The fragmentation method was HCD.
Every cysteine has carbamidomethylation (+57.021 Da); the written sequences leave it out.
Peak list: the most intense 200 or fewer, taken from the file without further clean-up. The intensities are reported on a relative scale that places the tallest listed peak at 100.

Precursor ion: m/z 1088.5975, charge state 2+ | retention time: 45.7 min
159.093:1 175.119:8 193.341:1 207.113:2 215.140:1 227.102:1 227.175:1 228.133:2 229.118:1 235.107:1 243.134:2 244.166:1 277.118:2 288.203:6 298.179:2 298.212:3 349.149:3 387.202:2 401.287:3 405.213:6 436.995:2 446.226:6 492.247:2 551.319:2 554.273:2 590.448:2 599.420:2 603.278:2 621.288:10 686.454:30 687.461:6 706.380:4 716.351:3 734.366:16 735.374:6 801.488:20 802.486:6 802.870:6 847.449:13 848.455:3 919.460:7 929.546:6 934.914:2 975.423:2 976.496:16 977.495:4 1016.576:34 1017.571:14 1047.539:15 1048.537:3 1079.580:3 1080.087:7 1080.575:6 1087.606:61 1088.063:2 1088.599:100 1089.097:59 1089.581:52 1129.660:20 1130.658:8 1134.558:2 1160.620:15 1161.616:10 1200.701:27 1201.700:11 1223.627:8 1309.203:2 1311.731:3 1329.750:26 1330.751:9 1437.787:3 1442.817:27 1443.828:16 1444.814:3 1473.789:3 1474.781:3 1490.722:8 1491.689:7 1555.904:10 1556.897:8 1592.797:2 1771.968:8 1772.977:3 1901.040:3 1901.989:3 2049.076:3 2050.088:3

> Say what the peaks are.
{"175.12": "y1 +R", "288.20": "y2 +I", "401.29": "y3 +I", "599.42": "y5 +VV", "686.45": "y6 +S", "801.49": "y7 +N[+0.9840]", "929.55": "y8 +Q", "1016.58": "y9 +S", "1129.66": "y10 +I", "1200.70": "y11 +A", "1329.75": "y12 +E", "1442.82": "y13 +L", "1555.90": "y14 +I", "1771.97": "y16 +SE", "1901.04": "y17 +E", "405.21": "b3 +KFE", "492.25": "b4 +S", "621.29": "b5 +E", "734.37": "b6 +I", "847.45": "b7 +L", "976.50": "b8 +E", "1047.54": "b9 +A", "1160.62": "b10 +I", "1490.72": "b13 +SQN[+0.9840]", "1311.73": "y12-H2O", "387.20": "b3-H2O", "603.28": "b5-H2O", "716.35": "b6-H2O", "706.38": "a6", "1079.58": "parent-H2O²⁺", "1080.09": "parent-NH3²⁺", "1088.60": "parent²⁺", "215.14": "internal EI-CO", "227.18": "internal IL", "243.13": "internal EI", "277.12": "internal FE", "687.46": "y6 iso1", "735.37": "b6 iso1", "802.49": "y7 iso1", "848.46": "b7 iso1", "977.50": "b8 iso1", "1017.57": "y9 iso1", "1048.54": "b9 iso1", "1089.10": "parent²⁺ iso1", "1130.66": "y10 iso1", "1161.62": "b10 iso1", "1201.70": "y11 iso1", "1330.75": "y12 iso1", "1443.83": "y13 iso1", "1556.90": "y14 iso1", "1772.98": "y16 iso1"}

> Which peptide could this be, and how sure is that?
KFESEILEAISQN[+0.9840]SVVIIR
ID confidence: very strong

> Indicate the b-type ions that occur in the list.
b3, b4, b5, b6, b7, b8, b9, b10 and b13.

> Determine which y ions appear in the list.
y1, y2, y3, y5, y6, y7, y8, y9, y10, y11, y12, y13, y14, y16 and y17.

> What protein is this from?
ATP-dependent RNA helicase A (DHX9, Q08211), residues 392 to 410.